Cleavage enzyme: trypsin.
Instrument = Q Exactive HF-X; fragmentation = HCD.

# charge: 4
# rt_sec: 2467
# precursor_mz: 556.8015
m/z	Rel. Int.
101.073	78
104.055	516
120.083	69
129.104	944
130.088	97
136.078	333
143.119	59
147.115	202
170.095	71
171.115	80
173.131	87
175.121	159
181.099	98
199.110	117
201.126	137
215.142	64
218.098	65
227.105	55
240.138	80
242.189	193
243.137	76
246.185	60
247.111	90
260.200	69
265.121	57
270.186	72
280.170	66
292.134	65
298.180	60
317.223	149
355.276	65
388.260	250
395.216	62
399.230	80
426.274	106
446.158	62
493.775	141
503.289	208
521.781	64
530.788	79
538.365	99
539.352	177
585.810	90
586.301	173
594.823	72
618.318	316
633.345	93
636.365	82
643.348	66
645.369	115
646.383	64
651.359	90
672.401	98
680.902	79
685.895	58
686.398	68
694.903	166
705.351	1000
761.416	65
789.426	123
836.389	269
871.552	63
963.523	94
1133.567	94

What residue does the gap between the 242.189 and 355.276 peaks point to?
Gap: 113.087 | Match: leucine or isoleucine (L/I) | Residue mass: 113.084

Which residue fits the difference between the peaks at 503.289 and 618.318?
Observed 115.029, residue mass 115.027, matched to aspartate (D).

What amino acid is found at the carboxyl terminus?
That is lysine (K).

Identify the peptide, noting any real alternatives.
IKLETSYQKPTVMSDDAGLK
ID confidence: 99%

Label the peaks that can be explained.
m/z 101.07: Imm-Q
m/z 104.06: Imm-M
m/z 129.10: y1-H2O
m/z 130.09: y1-NH3
m/z 136.08: Imm-Y
m/z 143.12: internal GL-CO
m/z 147.12: y1
m/z 171.12: internal GL
m/z 173.13: internal TV-CO
m/z 181.10: internal PT-H2O
m/z 199.11: internal PT
m/z 201.13: internal TV
m/z 215.14: internal LE-CO
m/z 242.19: b2
m/z 243.14: internal LE
m/z 260.20: y2
m/z 280.17: internal PTV-H2O
m/z 292.13: internal YQ
m/z 298.18: internal PTV
m/z 317.22: y3
m/z 355.28: b3
m/z 388.26: y4
m/z 426.27: internal KPTV
m/z 503.29: y5
m/z 618.32: y6
m/z 636.37: b11-H2O++
m/z 645.37: b11++
m/z 672.40: b6
m/z 685.90: b12-H2O++
m/z 686.40: b12-H2O++ iso1
m/z 694.90: b12++
m/z 705.35: y7
m/z 836.39: y8
m/z 963.52: b8
m/z 1133.57: y11

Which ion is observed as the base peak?
At m/z 705.351 the ion is y7, which denotes the last 7 residues (SDDAGLK), charge 1+.

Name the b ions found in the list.
b2, b3, b6, b8, b11 and b12.

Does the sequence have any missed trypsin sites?
The number of missed sites is 1: after K2.